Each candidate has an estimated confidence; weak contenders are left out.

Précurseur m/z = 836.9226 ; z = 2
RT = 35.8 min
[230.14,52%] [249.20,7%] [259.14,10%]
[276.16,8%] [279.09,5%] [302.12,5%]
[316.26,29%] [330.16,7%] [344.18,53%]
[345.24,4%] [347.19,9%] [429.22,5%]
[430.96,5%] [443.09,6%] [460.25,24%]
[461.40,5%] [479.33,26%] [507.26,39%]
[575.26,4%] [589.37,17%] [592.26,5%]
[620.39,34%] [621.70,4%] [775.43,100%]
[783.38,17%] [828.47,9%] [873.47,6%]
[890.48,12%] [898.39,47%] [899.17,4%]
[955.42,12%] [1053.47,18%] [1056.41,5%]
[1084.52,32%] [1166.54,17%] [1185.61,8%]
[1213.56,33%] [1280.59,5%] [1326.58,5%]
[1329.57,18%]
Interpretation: [TMT6plex]-NYLYDGEEIATR [near certain]
PTMs: a TMT 6/10/11-plex tag on the N-terminus
Theoretical neutral mass: 1671.8307 Da
Precursor error: -0.0 ppm
Share of listed intensity explained: 84%
Bonds covered: 10 of 11
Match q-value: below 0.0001
Protein match: Bile salt-activated lipase (Cel, Q64285)
Location: 142-153
Neutral mass: 1671.831 Da
Order taken from the database: T11-R12
Peak assignments: 276.16 is y_2+, 347.19 is y_3+, 460.25 is y_4+, 589.37 is y_5+, 775.43 is y_7+, 890.48 is y_8+, 1053.47 is y_9+, 1166.54 is y_10+, 1329.57 is y_11+, 344.18 is b_1+, 507.26 is b_2+, 620.39 is b_3+, 783.38 is b_4+, 898.39 is b_5+, 955.42 is b_6+, 1084.52 is b_7+, 1213.56 is b_8+, 1326.58 is b_9+, 259.14 is y_2-NH3+, 330.16 is y_3-NH3+, 873.47 is y_8-NH3+, 316.26 is a_1+, 479.33 is a_2+, 592.26 is a_3+, 1056.41 is a_7+, 1185.61 is a_8+, 461.40 is y_4+ isotope

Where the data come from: Sampled organism(s): Mus musculus. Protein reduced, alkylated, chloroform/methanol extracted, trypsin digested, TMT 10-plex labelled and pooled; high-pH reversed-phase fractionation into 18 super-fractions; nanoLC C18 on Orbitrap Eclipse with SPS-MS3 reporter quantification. Cleavage enzyme: trypsin. The mass spectrometer was Orbitrap Eclipse. The fragment scans are low resolution (about ±0.5 m/z).